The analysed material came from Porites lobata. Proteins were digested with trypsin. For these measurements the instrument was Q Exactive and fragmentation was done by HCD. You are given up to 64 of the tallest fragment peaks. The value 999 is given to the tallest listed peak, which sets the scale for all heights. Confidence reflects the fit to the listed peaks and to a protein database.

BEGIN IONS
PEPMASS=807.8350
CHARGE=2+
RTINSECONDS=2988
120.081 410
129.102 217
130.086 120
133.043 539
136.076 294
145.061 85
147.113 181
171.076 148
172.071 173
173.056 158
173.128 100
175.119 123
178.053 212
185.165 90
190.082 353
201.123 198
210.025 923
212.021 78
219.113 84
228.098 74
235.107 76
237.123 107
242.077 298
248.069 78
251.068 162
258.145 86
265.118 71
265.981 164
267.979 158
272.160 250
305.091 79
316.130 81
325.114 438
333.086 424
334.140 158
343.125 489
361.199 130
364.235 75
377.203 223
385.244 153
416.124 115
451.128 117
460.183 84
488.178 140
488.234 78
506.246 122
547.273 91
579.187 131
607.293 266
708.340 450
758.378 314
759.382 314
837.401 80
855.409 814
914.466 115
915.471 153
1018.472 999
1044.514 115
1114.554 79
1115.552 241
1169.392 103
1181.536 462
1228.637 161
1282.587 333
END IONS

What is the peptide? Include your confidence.
DGC[Carbamidomethyl]TYYFTTETEK (99%)

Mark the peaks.
| m/z | ion |
|---|---|
| 120.081 | F immonium |
| 129.102 | y1-H2O |
| 130.086 | y1-NH3 |
| 133.043 | C(cam) immonium |
| 136.076 | Y immonium |
| 145.061 | a2 |
| 147.113 | y1 |
| 173.056 | b2 |
| 237.123 | TY-CO internal |
| 258.145 | y2-H2O |
| 265.118 | TY internal |
| 305.091 | a3 |
| 333.086 | b3 |
| 377.203 | y3 |
| 416.124 | b4-H2O |
| 488.234 | y4-H2O |
| 506.246 | y4 |
| 579.187 | b5-H2O |
| 607.293 | y5 |
| 708.340 | y6 |
| 837.401 | y7-H2O |
| 855.409 | y7 |
| 1018.472 | y8 |
| 1181.536 | y9 |
| 1282.587 | y10 |
Further peaks fit a co-eluting peptide: TVAIIAEGVPEQQTR/2 at m/z 806.44, with y1 175.119, b2 201.123, b3 272.160, b4 385.244, y6 758.378, y8 914.466, y10 1114.554